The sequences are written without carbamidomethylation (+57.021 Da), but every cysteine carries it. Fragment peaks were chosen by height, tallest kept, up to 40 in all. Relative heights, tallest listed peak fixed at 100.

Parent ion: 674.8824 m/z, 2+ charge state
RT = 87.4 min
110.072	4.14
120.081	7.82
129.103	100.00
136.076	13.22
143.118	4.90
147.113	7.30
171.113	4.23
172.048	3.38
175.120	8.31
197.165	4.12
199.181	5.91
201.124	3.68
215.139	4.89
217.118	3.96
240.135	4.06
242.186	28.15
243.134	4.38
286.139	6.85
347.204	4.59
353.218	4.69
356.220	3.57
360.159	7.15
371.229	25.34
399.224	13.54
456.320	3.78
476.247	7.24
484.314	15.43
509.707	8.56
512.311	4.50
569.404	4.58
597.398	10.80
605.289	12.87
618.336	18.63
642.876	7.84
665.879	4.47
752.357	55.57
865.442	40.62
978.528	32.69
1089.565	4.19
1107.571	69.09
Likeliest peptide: LKELIFEETAR [80%] or LKELIFQ(+0.98)ETAR [10%]
Measured neutral mass: 1347.750 Da
Assignments under the best match: 175.12 = y1 | 347.20 = y3 | 476.25 = y4 | 605.29 = y5 | 752.36 = y6 | 865.44 = y7 | 978.53 = y8 | 1107.57 = y9 | 618.34 = y10++ | 242.19 = b2 | 371.23 = b3 | 484.31 = b4 | 597.40 = b5 | 1089.57 = y9-H2O | 353.22 = b3-H2O | 456.32 = a4 | 569.40 = a5 | 665.88 = precursor-H2O++ | 215.14 = internal EL-CO | 243.13 = internal EL | 356.22 = internal ELI | 120.08 = immonium F

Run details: Sample from Homo sapiens. Sample conditions: material: glioblastoma cell line cells. Fragmentation | HCD.